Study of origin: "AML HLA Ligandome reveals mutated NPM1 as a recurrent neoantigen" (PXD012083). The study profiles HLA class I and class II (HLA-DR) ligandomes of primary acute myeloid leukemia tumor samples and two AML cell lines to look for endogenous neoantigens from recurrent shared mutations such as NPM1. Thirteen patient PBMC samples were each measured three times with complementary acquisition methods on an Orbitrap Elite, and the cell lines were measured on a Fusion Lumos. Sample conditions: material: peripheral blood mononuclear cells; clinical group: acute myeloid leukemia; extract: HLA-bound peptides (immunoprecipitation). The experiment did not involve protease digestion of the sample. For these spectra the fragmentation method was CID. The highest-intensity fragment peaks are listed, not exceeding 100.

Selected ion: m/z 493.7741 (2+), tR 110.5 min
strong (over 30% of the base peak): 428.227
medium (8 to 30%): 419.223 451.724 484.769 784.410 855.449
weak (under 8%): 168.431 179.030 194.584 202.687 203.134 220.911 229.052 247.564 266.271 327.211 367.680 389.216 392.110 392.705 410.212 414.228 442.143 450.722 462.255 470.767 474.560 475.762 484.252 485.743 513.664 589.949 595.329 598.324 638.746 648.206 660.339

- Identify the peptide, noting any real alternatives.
  GRLPSSWAL (highly likely)

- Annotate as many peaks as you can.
  b3 at 327.21, y3 at 389.22, b7²⁺ at 392.71, b8-H2O²⁺ at 419.22, b8²⁺ at 428.23, parent-H2O²⁺ at 484.77, b6 at 598.32, y6 at 660.34, b7 at 784.41, b8 at 855.45

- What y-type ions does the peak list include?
  y3 and y6.

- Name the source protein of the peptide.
  T-cell immunomodulatory protein (ITFG1, Q8TB96), residues 5 to 13.